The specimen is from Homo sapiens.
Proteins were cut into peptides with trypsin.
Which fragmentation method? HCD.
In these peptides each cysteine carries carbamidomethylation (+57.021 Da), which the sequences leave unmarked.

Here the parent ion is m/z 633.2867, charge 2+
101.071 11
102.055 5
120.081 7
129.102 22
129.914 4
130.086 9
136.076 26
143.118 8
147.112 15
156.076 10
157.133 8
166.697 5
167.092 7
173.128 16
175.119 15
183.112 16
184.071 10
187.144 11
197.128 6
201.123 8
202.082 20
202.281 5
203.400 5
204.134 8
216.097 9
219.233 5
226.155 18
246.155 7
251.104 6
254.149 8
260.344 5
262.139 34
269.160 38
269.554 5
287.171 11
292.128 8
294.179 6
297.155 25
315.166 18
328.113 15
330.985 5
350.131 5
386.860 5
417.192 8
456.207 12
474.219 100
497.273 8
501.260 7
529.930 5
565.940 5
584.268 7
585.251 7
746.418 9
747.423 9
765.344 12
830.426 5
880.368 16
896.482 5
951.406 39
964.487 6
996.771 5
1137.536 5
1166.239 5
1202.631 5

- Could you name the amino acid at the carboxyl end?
  Lysine, K.

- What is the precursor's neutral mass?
  Multiplying (m/z − 1.00728) by 2 gives a neutral mass of 1264.559 Da.

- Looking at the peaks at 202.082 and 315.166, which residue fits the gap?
  The match is leucine or isoleucine (L/I): gap 113.084, residue mass 113.084.

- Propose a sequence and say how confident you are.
  [Carbamyl]-GTIADYQPDDK (0.99)

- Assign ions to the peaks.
  101.071 -> imm(Q) | 129.102 -> y1-H2O | 130.086 -> y1-NH3 | 136.076 -> imm(Y) | 147.112 -> y1 | 184.071 -> b2-H2O | 202.082 -> b2 | 262.139 -> y2 | 287.171 -> a3 | 292.128 -> int(YQ) | 297.155 -> b3-H2O | 315.166 -> b3 | 328.113 -> int(PDD) | 456.207 -> y4-H2O | 474.219 -> y4 | 584.268 -> y5-H2O | 585.251 -> y5-NH3 | 765.344 -> y6 | 880.368 -> y7 | 951.406 -> y8

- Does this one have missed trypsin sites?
  None were missed.

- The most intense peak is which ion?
  m/z 474.219 is assigned as y4, that is, the last 4 residues (PDDK), charge 1+.

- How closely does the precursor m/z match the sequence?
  +1.3 ppm, based on a calculated m/z of 633.2859.

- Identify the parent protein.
  Plakophilin-2 (PKP2, Q99959), residues 592 to 602.